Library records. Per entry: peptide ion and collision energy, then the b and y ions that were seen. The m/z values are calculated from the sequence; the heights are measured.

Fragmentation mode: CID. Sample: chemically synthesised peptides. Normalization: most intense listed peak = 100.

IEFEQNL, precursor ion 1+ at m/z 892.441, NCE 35
    mz=779.357 rel_int=6 ion=y(6)
    mz=761.346 rel_int=100 ion=b(6)
    mz=650.314 rel_int=14 ion=y(5)
    mz=647.304 rel_int=17 ion=b(5)
    mz=519.245 rel_int=13 ion=b(4)
    mz=503.246 rel_int=35 ion=y(4)
    mz=390.202 rel_int=24 ion=b(3)
    mz=374.203 rel_int=6 ion=y(3)

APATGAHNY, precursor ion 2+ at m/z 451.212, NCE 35
    mz=733.326 rel_int=36 ion=y(7)
    mz=720.342 rel_int=2 ion=b(8)
    mz=662.289 rel_int=18 ion=y(6)
    mz=606.299 rel_int=9 ion=b(7)
    mz=561.242 rel_int=30 ion=y(5)
    mz=504.220 rel_int=5 ion=y(4)
    mz=469.241 rel_int=2 ion=b(6)
    mz=433.183 rel_int=45 ion=y(3)
    mz=415.693 rel_int=100 ion=y(8)(2+)
    mz=398.203 rel_int=5 ion=b(5)
    mz=367.167 rel_int=9 ion=y(7)(2+)
    mz=360.675 rel_int=25 ion=b(8)(2+)
    mz=341.182 rel_int=9 ion=b(4)
    mz=296.124 rel_int=7 ion=y(2)
    mz=240.134 rel_int=9 ion=b(3)
    mz=182.081 rel_int=9 ion=y(1)
    mz=169.097 rel_int=14 ion=b(2)

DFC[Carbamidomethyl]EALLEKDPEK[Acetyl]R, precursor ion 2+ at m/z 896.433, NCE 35
    mz=1617.746 rel_int=2 ion=b(13)
    mz=1447.641 rel_int=8 ion=b(12)
    mz=1369.732 rel_int=2 ion=y(11)
    mz=1240.690 rel_int=6 ion=y(10)
    mz=1221.546 rel_int=82 ion=b(10)
    mz=1169.652 rel_int=10 ion=y(9)
    mz=1106.519 rel_int=4 ion=b(9)
    mz=1056.568 rel_int=22 ion=y(8)
    mz=978.424 rel_int=9 ion=b(8)
    mz=943.484 rel_int=21 ion=y(7)
    mz=849.381 rel_int=7 ion=b(7)
    mz=838.919 rel_int=21 ion=y(13)(2+)
    mz=814.442 rel_int=18 ion=y(6)
    mz=765.385 rel_int=6 ion=y(12)(2+)
    mz=736.297 rel_int=11 ion=b(6)
    mz=686.347 rel_int=14 ion=y(5)
    mz=685.370 rel_int=2 ion=y(11)(2+)
    mz=623.213 rel_int=8 ion=b(5)
    mz=620.848 rel_int=4 ion=y(10)(2+)
    mz=571.320 rel_int=100 ion=y(4)
    mz=553.763 rel_int=2 ion=b(9)(2+)
    mz=552.176 rel_int=1 ion=b(4)
    mz=474.267 rel_int=1 ion=y(3)
    mz=423.133 rel_int=1 ion=b(3)
    mz=345.224 rel_int=17 ion=y(2)

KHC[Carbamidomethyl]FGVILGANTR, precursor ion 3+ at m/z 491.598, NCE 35
    mz=843.505 rel_int=6 ion=y(8)
    mz=842.434 rel_int=16 ion=b(7)
    mz=744.436 rel_int=4 ion=y(7)
    mz=729.350 rel_int=10 ion=b(6)
    mz=672.846 rel_int=3 ion=y(12)(2+)
    mz=631.352 rel_int=29 ion=y(6)
    mz=630.282 rel_int=2 ion=b(5)
    mz=604.316 rel_int=2 ion=y(11)(2+)
    mz=599.313 rel_int=2 ion=b(11)(2+)
    mz=573.260 rel_int=1 ion=b(4)
    mz=542.292 rel_int=5 ion=b(10)(2+)
    mz=518.268 rel_int=100 ion=y(5)
    mz=506.773 rel_int=11 ion=b(9)(2+)
    mz=478.263 rel_int=93 ion=b(8)(2+)
    mz=461.247 rel_int=14 ion=y(4)
    mz=450.767 rel_int=3 ion=y(9)(2+)
    mz=426.192 rel_int=3 ion=b(3)
    mz=422.256 rel_int=59 ion=y(8)(2+)
    mz=390.210 rel_int=7 ion=y(3)
    mz=372.722 rel_int=7 ion=y(7)(2+)
    mz=365.179 rel_int=8 ion=b(6)(2+)
    mz=316.180 rel_int=18 ion=y(6)(2+)
    mz=276.167 rel_int=1 ion=y(2)
    mz=266.161 rel_int=1 ion=b(2)
    mz=175.119 rel_int=2 ion=y(1)

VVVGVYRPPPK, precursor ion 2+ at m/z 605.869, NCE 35
    mz=1012.594 rel_int=29 ion=y(9)
    mz=913.525 rel_int=36 ion=y(8)
    mz=870.520 rel_int=2 ion=b(8)
    mz=856.504 rel_int=10 ion=y(7)
    mz=773.467 rel_int=52 ion=b(7)
    mz=757.436 rel_int=49 ion=y(6)
    mz=594.372 rel_int=10 ion=y(5)
    mz=556.335 rel_int=12 ion=y(10)(2+)
    mz=532.816 rel_int=2 ion=b(10)(2+)
    mz=506.801 rel_int=100 ion=y(9)(2+)
    mz=484.290 rel_int=3 ion=b(9)(2+)
    mz=457.266 rel_int=17 ion=y(8)(2+)
    mz=454.302 rel_int=7 ion=b(5)
    mz=438.271 rel_int=47 ion=y(4)
    mz=435.763 rel_int=3 ion=b(8)(2+)
    mz=428.756 rel_int=2 ion=y(7)(2+)
    mz=355.234 rel_int=15 ion=b(4)
    mz=341.218 rel_int=6 ion=y(3)
    mz=298.213 rel_int=3 ion=b(3)
    mz=244.166 rel_int=3 ion=y(2)
    mz=199.144 rel_int=11 ion=b(2)

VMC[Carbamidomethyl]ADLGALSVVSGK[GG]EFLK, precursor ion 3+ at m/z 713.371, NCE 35
    mz=1207.668 rel_int=3 ion=y(10)
    mz=1120.636 rel_int=2 ion=y(9)
    mz=1117.538 rel_int=2 ion=b(11)
    mz=1021.568 rel_int=14 ion=y(8)
    mz=1020.019 rel_int=7 ion=y(18)(2+)
    mz=1018.470 rel_int=2 ion=b(10)
    mz=996.500 rel_int=6 ion=b(18)(2+)
    mz=954.498 rel_int=100 ion=y(17)(2+)
    mz=939.958 rel_int=41 ion=b(17)(2+)
    mz=931.438 rel_int=8 ion=b(9)
    mz=922.499 rel_int=17 ion=y(7)
    mz=874.483 rel_int=31 ion=y(16)(2+)
    mz=866.424 rel_int=3 ion=b(16)(2+)
    mz=838.965 rel_int=28 ion=y(15)(2+)
    mz=835.467 rel_int=15 ion=y(6)
    mz=818.354 rel_int=3 ion=b(8)
    mz=801.903 rel_int=4 ion=b(15)(2+)
    mz=781.451 rel_int=12 ion=y(14)(2+)
    mz=778.446 rel_int=4 ion=y(5)
    mz=747.316 rel_int=3 ion=b(7)
    mz=724.909 rel_int=9 ion=y(13)(2+)
    mz=696.398 rel_int=16 ion=y(12)(2+)
    mz=690.295 rel_int=8 ion=b(6)
    mz=660.880 rel_int=8 ion=y(11)(2+)
    mz=604.338 rel_int=4 ion=y(10)(2+)
    mz=577.211 rel_int=5 ion=b(5)
    mz=560.822 rel_int=4 ion=y(9)(2+)
    mz=536.308 rel_int=7 ion=y(4)
    mz=511.287 rel_int=5 ion=y(8)(2+)
    mz=462.184 rel_int=5 ion=b(4)
    mz=461.753 rel_int=3 ion=y(7)(2+)
    mz=418.237 rel_int=3 ion=y(6)(2+)
    mz=407.265 rel_int=3 ion=y(3)
    mz=391.147 rel_int=11 ion=b(3)
    mz=389.727 rel_int=1 ion=y(5)(2+)
    mz=231.116 rel_int=6 ion=b(2)
    mz=204.136 rel_int=1 ion=y(3)(2+)

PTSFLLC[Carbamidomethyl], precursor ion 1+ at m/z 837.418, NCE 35
    mz=740.365 rel_int=1 ion=y(6)
    mz=659.376 rel_int=100 ion=b(6)
    mz=639.317 rel_int=3 ion=y(5)
    mz=552.285 rel_int=4 ion=y(4)
    mz=546.292 rel_int=40 ion=b(5)
    mz=433.208 rel_int=13 ion=b(4)
    mz=405.217 rel_int=7 ion=y(3)
    mz=292.133 rel_int=3 ion=y(2)
    mz=286.140 rel_int=2 ion=b(3)

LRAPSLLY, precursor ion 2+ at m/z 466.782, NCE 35
    mz=751.482 rel_int=100 ion=b(7)
    mz=663.371 rel_int=3 ion=y(6)
    mz=638.398 rel_int=26 ion=b(6)
    mz=592.334 rel_int=2 ion=y(5)
    mz=525.314 rel_int=1 ion=b(5)
    mz=438.282 rel_int=6 ion=b(4)
    mz=376.245 rel_int=77 ion=b(7)(2+)
    mz=341.230 rel_int=3 ion=b(3)
    mz=319.703 rel_int=1 ion=b(6)(2+)
    mz=295.165 rel_int=14 ion=y(2)
    mz=270.192 rel_int=2 ion=b(2)
    mz=182.081 rel_int=41 ion=y(1)

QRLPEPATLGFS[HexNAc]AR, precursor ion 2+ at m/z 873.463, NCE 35
    mz=1571.806 rel_int=8 ion=b(13)
    mz=1500.769 rel_int=2 ion=b(12)
    mz=1461.758 rel_int=28 ion=y(12)
    mz=1348.674 rel_int=42 ion=y(11)
    mz=1251.622 rel_int=1 ion=y(10)
    mz=1210.658 rel_int=4 ion=b(11)
    mz=1122.579 rel_int=100 ion=y(9)
    mz=1063.589 rel_int=4 ion=b(10)
    mz=1025.526 rel_int=1 ion=y(8)
    mz=1006.568 rel_int=3 ion=b(9)
    mz=954.489 rel_int=6 ion=y(7)
    mz=893.484 rel_int=1 ion=b(8)
    mz=853.441 rel_int=5 ion=y(6)
    mz=809.433 rel_int=9 ion=y(13)(2+)
    mz=792.436 rel_int=4 ion=b(7)
    mz=786.407 rel_int=2 ion=b(13)(2+)
    mz=750.888 rel_int=7 ion=b(12)(2+)
    mz=740.357 rel_int=8 ion=y(5)
    mz=731.383 rel_int=1 ion=y(12)(2+)
    mz=683.336 rel_int=2 ion=y(4)
    mz=626.314 rel_int=2 ion=y(10)(2+)
    mz=624.346 rel_int=53 ion=b(5)
    mz=605.833 rel_int=12 ion=b(11)(2+)
    mz=561.793 rel_int=2 ion=y(9)(2+)
    mz=536.267 rel_int=2 ion=y(3)
    mz=532.298 rel_int=1 ion=b(10)(2+)
    mz=495.304 rel_int=1 ion=b(4)
    mz=398.251 rel_int=6 ion=b(3)
    mz=285.167 rel_int=8 ion=b(2)

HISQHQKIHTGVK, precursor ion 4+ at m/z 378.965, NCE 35
    mz=654.393 rel_int=2 ion=y(6)
    mz=631.852 rel_int=3 ion=y(11)(2+)
    mz=603.300 rel_int=4 ion=b(5)
    mz=555.302 rel_int=7 ion=b(9)(2+)
    mz=541.309 rel_int=5 ion=y(5)
    mz=524.307 rel_int=6 ion=y(9)(2+)
    mz=486.772 rel_int=3 ion=b(8)(2+)
    mz=466.241 rel_int=9 ion=b(4)
    mz=459.265 rel_int=14 ion=y(12)(3+)
    mz=456.249 rel_int=61 ion=b(12)(3+)
    mz=455.777 rel_int=3 ion=y(8)(2+)
    mz=423.227 rel_int=8 ion=b(11)(3+)
    mz=421.570 rel_int=20 ion=y(11)(3+)
    mz=404.250 rel_int=21 ion=y(4)
    mz=391.748 rel_int=4 ion=y(7)(2+)
    mz=370.537 rel_int=100 ion=b(9)(3+)
    mz=366.183 rel_int=16 ion=b(6)(2+)
    mz=349.873 rel_int=9 ion=y(9)(3+)
    mz=327.700 rel_int=2 ion=y(6)(2+)
    mz=324.851 rel_int=1 ion=b(8)(3+)
    mz=304.187 rel_int=2 ion=y(8)(3+)
    mz=303.203 rel_int=6 ion=y(3)
    mz=302.154 rel_int=15 ion=b(5)(2+)
    mz=271.158 rel_int=2 ion=y(5)(2+)
    mz=251.150 rel_int=14 ion=b(2)
    mz=202.629 rel_int=2 ion=y(4)(2+)
    mz=147.113 rel_int=5 ion=y(1)